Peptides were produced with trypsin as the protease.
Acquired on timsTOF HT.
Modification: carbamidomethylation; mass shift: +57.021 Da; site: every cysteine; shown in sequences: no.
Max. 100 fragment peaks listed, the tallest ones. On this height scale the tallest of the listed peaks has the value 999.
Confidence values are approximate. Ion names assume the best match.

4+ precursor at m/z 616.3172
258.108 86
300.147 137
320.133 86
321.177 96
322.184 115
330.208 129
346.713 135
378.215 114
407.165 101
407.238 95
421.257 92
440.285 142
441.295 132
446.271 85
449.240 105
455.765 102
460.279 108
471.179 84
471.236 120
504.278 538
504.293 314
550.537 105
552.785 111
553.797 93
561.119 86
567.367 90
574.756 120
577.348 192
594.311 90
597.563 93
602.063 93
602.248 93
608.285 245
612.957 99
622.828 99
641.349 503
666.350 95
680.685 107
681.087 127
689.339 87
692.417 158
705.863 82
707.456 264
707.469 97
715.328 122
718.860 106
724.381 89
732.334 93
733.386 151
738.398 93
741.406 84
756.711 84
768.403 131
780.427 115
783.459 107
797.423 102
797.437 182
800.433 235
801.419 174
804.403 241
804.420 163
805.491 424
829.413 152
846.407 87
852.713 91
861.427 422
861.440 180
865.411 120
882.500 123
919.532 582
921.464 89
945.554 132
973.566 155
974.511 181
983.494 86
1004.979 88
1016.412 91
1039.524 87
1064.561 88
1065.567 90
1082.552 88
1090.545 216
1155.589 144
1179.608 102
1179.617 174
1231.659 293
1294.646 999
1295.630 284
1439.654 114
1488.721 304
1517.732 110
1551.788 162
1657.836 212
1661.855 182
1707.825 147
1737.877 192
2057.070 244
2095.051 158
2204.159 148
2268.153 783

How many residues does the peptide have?
The peptide is 21 residues long.

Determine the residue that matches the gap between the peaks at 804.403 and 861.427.
gap=57.024; residue=glycine (G); residue mass=57.021

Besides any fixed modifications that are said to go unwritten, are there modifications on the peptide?
Yes, the following: oxidation on M19.

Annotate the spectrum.
407.24: y3
504.28: y4
641.35: y5
321.18: y5²⁺
804.40: y6
861.43: y7
974.51: y8
732.33: y12²⁺
724.38: y18³⁺
2268.15: y19
756.71: y19³⁺
407.17: b4
622.83: b11²⁺
1488.72: b13
801.42: b14²⁺
440.29: y4-CH4SO
577.35: y5-CH4SO
2204.16: y19-CH4SO
471.24: internal LGYH

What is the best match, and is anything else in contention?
{"GHPDLRPILNMEDLGYHPM[+15.9949]LK": 0.99}

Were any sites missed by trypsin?
No missed cleavages.

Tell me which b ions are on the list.
b4, b11, b13 and b14.

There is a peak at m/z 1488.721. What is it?
The ion observed at m/z 1488.721 is b13. It represents the first 13 residues (GHPDLRPILNMED), charge 1+.